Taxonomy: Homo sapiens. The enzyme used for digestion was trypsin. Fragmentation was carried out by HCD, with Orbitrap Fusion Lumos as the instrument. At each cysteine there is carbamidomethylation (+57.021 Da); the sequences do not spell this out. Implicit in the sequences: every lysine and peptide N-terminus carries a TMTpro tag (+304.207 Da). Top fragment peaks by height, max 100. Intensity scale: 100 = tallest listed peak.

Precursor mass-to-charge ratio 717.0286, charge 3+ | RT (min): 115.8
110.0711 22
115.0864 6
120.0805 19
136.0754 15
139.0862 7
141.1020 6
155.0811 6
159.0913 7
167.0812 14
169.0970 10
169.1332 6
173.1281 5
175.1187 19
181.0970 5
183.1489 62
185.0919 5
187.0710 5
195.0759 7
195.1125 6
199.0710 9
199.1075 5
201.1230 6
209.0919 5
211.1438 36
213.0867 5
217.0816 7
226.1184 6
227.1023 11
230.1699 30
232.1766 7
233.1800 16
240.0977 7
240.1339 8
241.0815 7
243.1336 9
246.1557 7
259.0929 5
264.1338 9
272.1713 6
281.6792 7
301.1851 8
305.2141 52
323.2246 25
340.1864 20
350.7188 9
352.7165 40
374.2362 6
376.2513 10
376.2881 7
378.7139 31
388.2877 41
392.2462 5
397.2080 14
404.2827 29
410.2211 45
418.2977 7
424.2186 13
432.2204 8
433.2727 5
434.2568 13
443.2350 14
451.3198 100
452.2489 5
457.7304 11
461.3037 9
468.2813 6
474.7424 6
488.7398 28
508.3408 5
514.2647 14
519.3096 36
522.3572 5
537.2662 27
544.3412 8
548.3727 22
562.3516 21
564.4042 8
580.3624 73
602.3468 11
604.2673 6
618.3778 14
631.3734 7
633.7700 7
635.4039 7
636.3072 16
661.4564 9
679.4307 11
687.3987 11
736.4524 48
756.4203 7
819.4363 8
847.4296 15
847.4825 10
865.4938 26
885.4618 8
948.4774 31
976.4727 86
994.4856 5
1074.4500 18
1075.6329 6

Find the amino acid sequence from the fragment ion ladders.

In neutral form, the 3+ precursor at m/z 717.0286 has a mass of 2148.064 Da.

y series read C-terminus first; origin at water plus a proton (19.018):
y1 451.3198: +432.3020 = K(+304.21)
y2 580.3624: +129.0426 = E
y3 679.4307: +99.0683 = V
y4 736.4524: +57.0217 = G
y5 865.4938: +129.0414 = E
y7 1075.6329: +210.1391 = possibly L/I + P (order not shown)
MH+ exceeds the last y ion by 1073.44, corresponding to unidentified residues

The b-ion series, read from the N-terminus, with a start of 1.007 (one proton):
b1 404.2827: +403.2754 = V with the terminal +304.21
b2 519.3096: +115.0269 = D
b3 618.3778: +99.0682 = V
b ion 1074.4500: +456.0722 = unidentified residues

Reading, N- to C-terminus: VDV[gap 456.0722][gap 210.1391]EGVEK (unresolved stretches are given as masses).

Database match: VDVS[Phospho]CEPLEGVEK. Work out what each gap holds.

456.0722 = S[Phospho]C[Carbamidomethyl]E (calculated 456.072)
210.1391 = PL (calculated 210.137)
Total: 2148.067 Da calculated, 2148.064 Da from the precursor.

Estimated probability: 0.99
What each peak is: y2-H2O 2+ 281.6792 | intact tag 305.2141 | EPL internal 340.1864 | a1 376.2881 | PLEG internal 397.2080 | b1 404.2827 | y1 451.3198 | b2 519.3096 | y2-H2O 562.3516 | y2 580.3624 | b3 618.3778 | y3 679.4307 | b4-H3PO4 687.3987 | y4 736.4524 | b5-H3PO4 847.4296 | y5-H2O 847.4825 | y5 865.4938 | b6-H3PO4 976.4727 | b6 1074.4500 | y7 1075.6329